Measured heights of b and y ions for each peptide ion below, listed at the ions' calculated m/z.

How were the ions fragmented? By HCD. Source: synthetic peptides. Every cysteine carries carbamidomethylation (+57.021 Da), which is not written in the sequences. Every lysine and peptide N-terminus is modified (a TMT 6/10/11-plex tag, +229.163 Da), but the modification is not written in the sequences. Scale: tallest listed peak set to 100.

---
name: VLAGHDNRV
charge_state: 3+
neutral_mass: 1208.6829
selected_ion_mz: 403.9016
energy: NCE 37
masses: [329.239, 442.323, 570.381, 388.230, 503.257, 513.360, 320.662, 697.338, 640.316, 768.375, 411.737, 349.172, 274.187, 384.691, 881.459, 354.224, 118.086, 468.759]
heights: [100, 89, 67, 64, 56, 54, 27, 14, 8, 7, 6, 5, 4, 4, 4, 3, 2, 1]
ion: ["b1", "b2", "b4", "y3", "y4", "b3", "y5(2+)", "y6", "y5", "y7", "b6(2+)", "y6(2+)", "y2", "y7(2+)", "y8", "b5(2+)", "y1", "b7(2+)"]

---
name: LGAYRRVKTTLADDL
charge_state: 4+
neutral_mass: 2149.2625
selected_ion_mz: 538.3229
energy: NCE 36
masses: [635.388, 673.730, 132.102, 506.305, 247.129, 597.045, 573.366, 316.198, 400.276, 468.306, 471.313]
heights: [100, 86, 79, 57, 36, 29, 21, 14, 14, 7, 7]
ion: ["b13(3+)", "b14(3+)", "y1", "y11(3+)", "y2", "b12(3+)", "b11(3+)", "b6(3+)", "b2", "b8(3+)", "b3"]

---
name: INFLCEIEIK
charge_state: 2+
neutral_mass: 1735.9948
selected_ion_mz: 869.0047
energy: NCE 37
masses: [376.276, 1006.523, 457.297, 489.360, 604.366, 343.254, 1248.650, 618.402, 1020.560, 717.450, 1119.607, 731.486, 1394.755, 877.480, 1133.644, 1361.734, 1280.712]
heights: [100, 70, 68, 66, 66, 64, 62, 52, 52, 51, 39, 36, 33, 28, 28, 21, 16]
ion: ["y1", "b6", "b2", "y2", "b3", "b1", "b8", "y3", "y6", "b4", "b7", "y4", "y9", "b5", "y7", "b9", "y8"]

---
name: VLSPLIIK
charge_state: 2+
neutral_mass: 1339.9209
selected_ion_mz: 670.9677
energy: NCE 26
masses: [529.355, 329.239, 442.323, 812.581, 376.276, 1012.697, 899.613, 489.360, 852.576, 965.660, 602.444, 739.492, 715.528, 406.794]
heights: [100, 97, 75, 75, 53, 47, 41, 30, 20, 19, 15, 13, 4, 3]
ion: ["b3", "b1", "b2", "y5", "y1", "y7", "y6", "y2", "b6", "b7", "y3", "b5", "y4", "y5(2+)"]

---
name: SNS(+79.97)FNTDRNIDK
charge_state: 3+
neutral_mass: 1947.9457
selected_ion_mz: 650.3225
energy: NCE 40
masses: [376.276, 437.769, 491.303, 718.430, 317.202, 431.245, 604.387, 676.362, 602.828, 545.806, 495.283]
heights: [100, 54, 52, 25, 24, 24, 17, 9, 6, 5, 3]
ion: ["y1", "y5(2+)", "y2", "y4", "b1", "b2", "y3", "y9(2+)", "y8(2+)", "y7(2+)", "y6(2+)"]

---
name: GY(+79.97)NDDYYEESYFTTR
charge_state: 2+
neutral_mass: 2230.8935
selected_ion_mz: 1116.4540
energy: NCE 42
masses: [874.318, 175.119, 759.291, 1037.381, 774.378, 287.192, 1358.590, 276.167, 644.264, 903.421, 377.214, 524.283, 1473.617, 530.221, 1200.445, 687.346, 1032.463, 1329.487, 1195.527, 1458.530]
heights: [100, 78, 49, 49, 39, 38, 36, 25, 25, 25, 19, 17, 17, 15, 15, 11, 10, 8, 7, 4]
ion: ["b5", "y1", "b4", "b6", "y6", "b1", "y10", "y2", "b3", "y7", "y3", "y4", "y11", "b2", "b7", "y5", "y8", "b8", "y9", "b9"]

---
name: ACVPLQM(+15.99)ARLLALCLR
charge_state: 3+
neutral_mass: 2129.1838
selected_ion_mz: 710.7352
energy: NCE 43
masses: [560.306, 461.238, 175.119, 561.318, 632.355, 745.439, 301.207, 770.443, 858.523, 543.334, 288.203, 898.502, 448.234, 657.359, 785.444, 785.950, 507.816, 749.925]
heights: [100, 68, 66, 29, 28, 28, 25, 25, 22, 19, 9, 9, 7, 5, 4, 4, 3, 3]
ion: ["b3", "b2", "y1", "y4", "y5", "y6", "b1", "b5", "y7", "y9(2+)", "y2", "b6", "y3", "b4", "b12(2+)", "y13(2+)", "y8(2+)", "b11(2+)"]

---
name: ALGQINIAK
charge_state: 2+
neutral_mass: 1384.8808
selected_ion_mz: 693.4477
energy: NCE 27
masses: [301.207, 674.440, 447.313, 376.276, 414.291, 599.371, 712.456, 972.604, 787.524, 1085.688, 939.582, 471.313, 560.397, 826.498, 1010.620, 915.582, 543.348]
heights: [100, 99, 92, 90, 90, 77, 71, 56, 48, 39, 37, 34, 31, 29, 27, 18, 8]
ion: ["b1", "y4", "y2", "y1", "b2", "b4", "b5", "y7", "y5", "y8", "b7", "b3", "y3", "b6", "b8", "y6", "y8(2+)"]

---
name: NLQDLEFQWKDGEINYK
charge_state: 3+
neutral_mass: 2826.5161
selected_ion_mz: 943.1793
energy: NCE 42
masses: [344.213, 700.383, 376.276, 457.297, 942.509, 539.339, 943.514, 952.530, 653.382, 585.356, 813.467, 1067.557, 1089.578, 1217.636, 766.466, 938.504, 712.911, 1064.578]
heights: [100, 97, 89, 43, 40, 31, 30, 30, 27, 26, 22, 13, 12, 11, 9, 8, 7, 5]
ion: ["b1", "b4", "y1", "b2", "b6", "y2", "y11(2+)", "y6", "y3", "b3", "b5", "y7", "b7", "b8", "y4", "b11(2+)", "y8(2+)", "y13(2+)"]

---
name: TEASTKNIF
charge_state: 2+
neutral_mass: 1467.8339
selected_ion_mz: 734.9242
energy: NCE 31
masses: [652.385, 595.843, 1009.588, 460.260, 1138.631, 538.821, 938.551, 331.218, 531.298, 618.330, 719.377, 750.471, 851.519]
heights: [100, 75, 27, 25, 24, 23, 19, 16, 15, 12, 9, 9, 8]
ion: ["b8(2+)", "b7(2+)", "y7", "b2", "y8", "b6(2+)", "y6", "b1", "b3", "b4", "b5", "y4", "y5"]

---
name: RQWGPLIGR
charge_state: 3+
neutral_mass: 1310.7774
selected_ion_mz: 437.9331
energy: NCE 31
masses: [555.361, 484.287, 612.383, 175.119, 458.309, 345.224, 379.219, 540.829, 278.184, 569.340, 798.462, 257.669, 427.745, 232.140, 193.639, 386.271, 926.521, 350.708, 967.568, 306.695, 757.431]
heights: [100, 86, 73, 70, 43, 41, 41, 39, 37, 35, 27, 26, 26, 20, 19, 17, 13, 10, 8, 6, 5]
ion: ["y5", "b6(2+)", "y6", "y1", "y4", "y3", "b4(2+)", "b7(2+)", "y5(2+)", "b8(2+)", "y7", "b2(2+)", "b5(2+)", "y2", "b1(2+)", "b1", "y8", "b3(2+)", "b6", "y6(2+)", "b4"]

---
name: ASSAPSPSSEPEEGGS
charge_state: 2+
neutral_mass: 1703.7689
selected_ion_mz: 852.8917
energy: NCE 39
masses: [546.308, 730.393, 575.231, 475.271, 1130.553, 301.207, 388.239, 914.478, 1001.510, 349.135, 643.361, 163.071, 106.050, 220.093, 478.178, 975.390, 1356.648]
heights: [100, 60, 49, 44, 36, 13, 13, 13, 11, 9, 9, 8, 5, 2, 2, 2, 1]
ion: ["b4", "b6", "y6", "b3", "b10", "b1", "b2", "b8", "b9", "y4", "b5", "y2", "y1", "y3", "y5", "y10", "b12"]